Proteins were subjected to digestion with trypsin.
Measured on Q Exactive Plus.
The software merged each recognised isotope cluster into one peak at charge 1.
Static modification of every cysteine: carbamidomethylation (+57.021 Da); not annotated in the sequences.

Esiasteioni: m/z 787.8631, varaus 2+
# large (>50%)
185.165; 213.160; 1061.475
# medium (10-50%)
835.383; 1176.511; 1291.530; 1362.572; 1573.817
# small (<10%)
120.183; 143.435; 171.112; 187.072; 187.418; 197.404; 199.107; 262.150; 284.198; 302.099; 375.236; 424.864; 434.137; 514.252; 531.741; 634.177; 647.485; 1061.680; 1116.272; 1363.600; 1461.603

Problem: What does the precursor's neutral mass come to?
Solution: 1573.712 Da = 2 × (m/z − 1.00728).

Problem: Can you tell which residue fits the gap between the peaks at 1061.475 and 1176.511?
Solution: It works out to 115.036, which fits aspartate (D) (residue mass 115.027).

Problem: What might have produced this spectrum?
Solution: IVADDPESEEDISR
Estimated confidence: confident, 99%
Could also be: none found

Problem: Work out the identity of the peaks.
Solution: y2 262.15; y3 375.24; y7 835.38; y9 1061.48; y10 1176.51; y11 1291.53; y12 1362.57; b2 213.16; b3 284.20; b5 514.25; a2 185.17; int. VA 171.11; int. AD 187.07; int. ADD 302.10

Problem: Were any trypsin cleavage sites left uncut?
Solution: None.

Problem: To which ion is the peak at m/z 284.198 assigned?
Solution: The peak at m/z 284.198 is b3: the first 3 residues (IVA), charge 1+.